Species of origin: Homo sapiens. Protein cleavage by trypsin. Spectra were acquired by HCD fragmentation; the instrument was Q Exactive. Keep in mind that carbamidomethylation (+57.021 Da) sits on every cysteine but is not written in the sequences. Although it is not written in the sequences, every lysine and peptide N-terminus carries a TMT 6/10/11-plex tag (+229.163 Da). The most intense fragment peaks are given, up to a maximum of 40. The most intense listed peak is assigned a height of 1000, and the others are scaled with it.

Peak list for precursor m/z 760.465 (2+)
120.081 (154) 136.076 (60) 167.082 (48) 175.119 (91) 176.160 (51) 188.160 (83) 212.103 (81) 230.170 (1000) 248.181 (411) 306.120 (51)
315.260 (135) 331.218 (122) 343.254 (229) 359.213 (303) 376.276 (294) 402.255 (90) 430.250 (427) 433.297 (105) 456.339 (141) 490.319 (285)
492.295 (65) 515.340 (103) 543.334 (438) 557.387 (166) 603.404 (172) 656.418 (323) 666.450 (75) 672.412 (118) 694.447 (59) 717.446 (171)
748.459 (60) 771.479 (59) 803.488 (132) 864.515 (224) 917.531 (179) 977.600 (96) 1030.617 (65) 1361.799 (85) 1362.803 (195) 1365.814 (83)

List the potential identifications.
EALLFNLGGK - near certain

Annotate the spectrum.
y1 376.276, y2 433.297, y3 490.319, y4 603.404, y5 717.446, y6 864.515, y7 977.600, b1 359.213, b2 430.250, b3 543.334, b4 656.418, b5 803.488, b6 917.531, b7 1030.617, a1 331.218, a2 402.255, a3 515.340, immonium F 120.081, cleaved tag 230.170

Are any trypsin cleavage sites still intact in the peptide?
It has none.

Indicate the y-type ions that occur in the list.
y1, y2, y3, y4, y5, y6 and y7.